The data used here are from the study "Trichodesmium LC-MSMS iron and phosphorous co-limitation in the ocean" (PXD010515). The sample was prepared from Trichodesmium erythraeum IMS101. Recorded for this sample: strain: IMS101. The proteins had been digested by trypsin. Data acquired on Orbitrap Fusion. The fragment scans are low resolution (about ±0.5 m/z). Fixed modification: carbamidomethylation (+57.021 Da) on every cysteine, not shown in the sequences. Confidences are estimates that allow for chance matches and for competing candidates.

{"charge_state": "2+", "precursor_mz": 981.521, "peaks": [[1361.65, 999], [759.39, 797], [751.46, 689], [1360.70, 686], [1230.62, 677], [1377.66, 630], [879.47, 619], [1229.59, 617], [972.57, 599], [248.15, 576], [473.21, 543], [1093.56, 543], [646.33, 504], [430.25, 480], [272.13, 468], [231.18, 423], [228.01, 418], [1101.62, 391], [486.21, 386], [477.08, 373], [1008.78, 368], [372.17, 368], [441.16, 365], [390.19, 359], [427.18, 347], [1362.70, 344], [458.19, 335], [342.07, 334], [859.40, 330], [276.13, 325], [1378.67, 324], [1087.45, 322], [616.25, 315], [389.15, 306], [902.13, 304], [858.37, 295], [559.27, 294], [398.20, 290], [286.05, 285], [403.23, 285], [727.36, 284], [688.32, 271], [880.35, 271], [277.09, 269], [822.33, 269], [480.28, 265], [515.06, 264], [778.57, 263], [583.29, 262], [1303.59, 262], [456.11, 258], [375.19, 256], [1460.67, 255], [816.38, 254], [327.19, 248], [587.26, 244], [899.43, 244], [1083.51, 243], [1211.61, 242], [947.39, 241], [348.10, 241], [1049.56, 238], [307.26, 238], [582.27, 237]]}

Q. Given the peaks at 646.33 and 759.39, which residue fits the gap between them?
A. The gap comes to 113.06. The residue that fits is leucine or isoleucine (L/I), residue mass 113.08.

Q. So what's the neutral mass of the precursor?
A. Applying (m/z − 1.00728) × 2 yields 1961.027 Da.

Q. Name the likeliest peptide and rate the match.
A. {"QFINVMEELVLSEAIAR": "very high"}

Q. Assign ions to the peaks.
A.
430.25	y4
559.27	y5
646.33	y6
759.39	y7
858.37	y8
1229.59	y11
1360.70	y12
276.13	b2
389.15	b3
1083.51	y10-NH3
1211.61	y11-H2O
778.57	y14-H2O++
372.17	b3-NH3
248.15	a2
486.21	b4-NH3 or y9++
972.57	parent-H2O++

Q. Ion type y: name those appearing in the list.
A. y4, y5, y6, y7, y8, y11 and y12.

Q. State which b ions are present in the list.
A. b2 and b3.

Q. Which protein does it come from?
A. Late competence development protein ComFB (Tery_1169, Q116P4), residues 61 to 77.